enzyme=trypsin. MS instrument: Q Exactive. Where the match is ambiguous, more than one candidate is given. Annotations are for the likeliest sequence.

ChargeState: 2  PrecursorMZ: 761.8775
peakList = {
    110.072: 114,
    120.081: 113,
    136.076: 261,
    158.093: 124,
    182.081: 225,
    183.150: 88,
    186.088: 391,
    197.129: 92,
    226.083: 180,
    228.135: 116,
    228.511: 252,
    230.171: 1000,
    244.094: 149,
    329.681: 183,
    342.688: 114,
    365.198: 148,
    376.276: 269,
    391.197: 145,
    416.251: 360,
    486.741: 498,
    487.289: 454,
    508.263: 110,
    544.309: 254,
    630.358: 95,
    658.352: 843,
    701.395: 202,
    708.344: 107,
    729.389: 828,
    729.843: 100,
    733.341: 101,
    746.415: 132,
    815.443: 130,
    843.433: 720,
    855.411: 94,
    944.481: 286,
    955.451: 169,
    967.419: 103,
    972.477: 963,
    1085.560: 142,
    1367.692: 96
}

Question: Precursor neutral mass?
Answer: The value is 1521.740 Da, the product of (m/z − 1.00728) and 2.

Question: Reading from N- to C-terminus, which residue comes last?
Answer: Tyrosine (Y)

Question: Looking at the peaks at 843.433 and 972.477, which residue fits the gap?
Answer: The distance between the peaks is 129.044, which fits the residue mass of glutamate (E), 129.043.

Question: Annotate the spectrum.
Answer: 182.08 = y1 +Y; 416.25 = b1 +[TMT6plex]-W; 487.29 = b2 +A; 544.31 = b3 +G; 658.35 = b4 +N; 729.39 = b5 +A; 843.43 = b6 +N; 972.48 = b7 +E; 1085.56 = b8 +L; 955.45 = b7-NH3; 630.36 = a4; 701.40 = a5; 815.44 = a6; 944.48 = a7; 158.09 = int. NA-CO; 186.09 = int. NA; 226.08 = int. NE-H2O; 228.14 = int. LN; 244.09 = int. NE; 136.08 = immonium Y; 230.17 = whole tag

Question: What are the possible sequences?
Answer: [TMT6plex]-WAGNANELNAAY, 99%